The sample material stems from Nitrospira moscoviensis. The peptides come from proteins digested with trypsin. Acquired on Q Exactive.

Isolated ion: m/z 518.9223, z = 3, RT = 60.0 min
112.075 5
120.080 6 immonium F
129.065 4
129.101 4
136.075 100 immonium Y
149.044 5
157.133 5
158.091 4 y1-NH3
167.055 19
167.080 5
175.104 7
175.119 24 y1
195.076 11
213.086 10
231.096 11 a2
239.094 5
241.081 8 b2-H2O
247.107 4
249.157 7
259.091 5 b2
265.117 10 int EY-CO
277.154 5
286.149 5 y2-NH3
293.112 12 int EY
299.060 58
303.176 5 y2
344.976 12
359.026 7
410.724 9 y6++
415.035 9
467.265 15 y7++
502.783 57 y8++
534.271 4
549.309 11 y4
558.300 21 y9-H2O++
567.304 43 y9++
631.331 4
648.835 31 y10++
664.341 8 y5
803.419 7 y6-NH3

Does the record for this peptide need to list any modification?
No modifications to list.

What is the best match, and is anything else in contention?
EEYEAIRDFVQR (very high)

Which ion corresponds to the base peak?
The peak at m/z 136.075 belongs to immonium Y, i.e. the immonium ion of tyrosine.

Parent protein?
Ribonuclease G (rng, A0A0K2G8M1), residues 250 to 261.